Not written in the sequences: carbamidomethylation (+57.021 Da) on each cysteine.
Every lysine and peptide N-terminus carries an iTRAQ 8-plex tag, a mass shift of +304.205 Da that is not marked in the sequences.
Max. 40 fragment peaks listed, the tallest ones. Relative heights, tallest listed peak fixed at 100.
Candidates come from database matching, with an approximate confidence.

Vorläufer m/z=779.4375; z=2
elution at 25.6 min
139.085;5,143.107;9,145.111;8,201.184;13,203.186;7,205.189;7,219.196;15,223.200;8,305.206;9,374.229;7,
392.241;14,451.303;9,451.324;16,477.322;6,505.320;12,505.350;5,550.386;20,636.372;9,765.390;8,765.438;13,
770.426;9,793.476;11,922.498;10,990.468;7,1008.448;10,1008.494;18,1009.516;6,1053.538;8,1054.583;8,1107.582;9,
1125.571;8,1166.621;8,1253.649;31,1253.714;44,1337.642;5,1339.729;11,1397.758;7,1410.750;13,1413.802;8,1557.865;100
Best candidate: SLMEQDVK
Reliability: secure
PTMs: only the fixed ones
Error: -5.7 ppm
Share of listed intensity explained: 47%
Cleavages seen: 6 of 7
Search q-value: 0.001
Protein: PH domain-containing protein (FERMT2, A0ABI7WSG6)
Location: 269-276
Measured neutral mass: 1556.860 Da
Order taken from the database: Q5-D6
Assignments: 392.241 = b1, 451.324 = y1, 505.320 = b2, 550.386 = y2, 636.372 = b3, 770.426 = parent-H2O 2+, 793.476 = y4, 922.498 = y5, 990.468 = b6-H2O, 1008.494 = b6, 1053.538 = y6, 1107.582 = b7, 1166.621 = y7, 1557.865 = parent

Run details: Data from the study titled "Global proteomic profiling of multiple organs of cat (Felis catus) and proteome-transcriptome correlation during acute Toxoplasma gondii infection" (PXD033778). Organism of origin: Felis catus. Tissue lysed in urea/thiourea, trypsin digestion, 8-plex iTRAQ labelling, SCX into 20 fractions, nanoLC on C18, TripleTOF 5600 data-dependent acquisition. Sample details: time: 7 days post-infection. Digestion: trypsin. Acquired on TripleTOF 5600.